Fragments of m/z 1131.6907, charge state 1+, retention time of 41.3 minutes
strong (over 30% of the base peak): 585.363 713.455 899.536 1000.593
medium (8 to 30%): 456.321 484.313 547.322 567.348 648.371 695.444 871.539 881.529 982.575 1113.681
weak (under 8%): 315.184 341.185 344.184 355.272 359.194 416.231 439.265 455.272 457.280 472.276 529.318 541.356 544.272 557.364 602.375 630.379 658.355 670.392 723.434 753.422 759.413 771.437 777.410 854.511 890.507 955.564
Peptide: KLLETKWTL
How sure: 0.99
Modifications: none
Elemental formula: C54H90N12O14
Calculated monoisotopic mass: 1130.6699 Da
Precursor error: +11.9 ppm
Matched intensity: 87%
Backbone bonds with an ion: 7 of 8
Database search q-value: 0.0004
Order taken from the database: K1-L2
Ion assignments: 315.184: int KW | 341.185: int ETK-H2O | 344.184: int LET | 355.272: b3 | 359.194: int ETK | 416.231: int TKW | 456.321: a4 | 472.276: int LETK | 484.313: b4 | 529.318: y4-H2O | 547.322: y4 | 557.364: a5 | 567.348: b5-H2O | 585.363: b5 | 648.371: y5 | 695.444: b6-H2O | 713.455: b6 | 759.413: y6-H2O | 777.410: y6 | 871.539: a7 | 881.529: b7-H2O | 890.507: y7 | 899.536: b7 | 982.575: b8-H2O | 1000.593: b8 | 1113.681: p-H2O

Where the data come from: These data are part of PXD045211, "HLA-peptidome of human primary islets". The sample is from Homo sapiens. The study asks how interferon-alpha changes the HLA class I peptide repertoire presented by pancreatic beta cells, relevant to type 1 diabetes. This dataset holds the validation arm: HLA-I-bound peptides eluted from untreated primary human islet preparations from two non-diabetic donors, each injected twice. Sample details: material: pancreatic islets; clinical group: non-diabetic donor; treatment: none (untreated); extract: HLA class I-bound peptides (W6/32 immunoprecipitation). Protease: none. Note that the instrument was timsTOF SCP.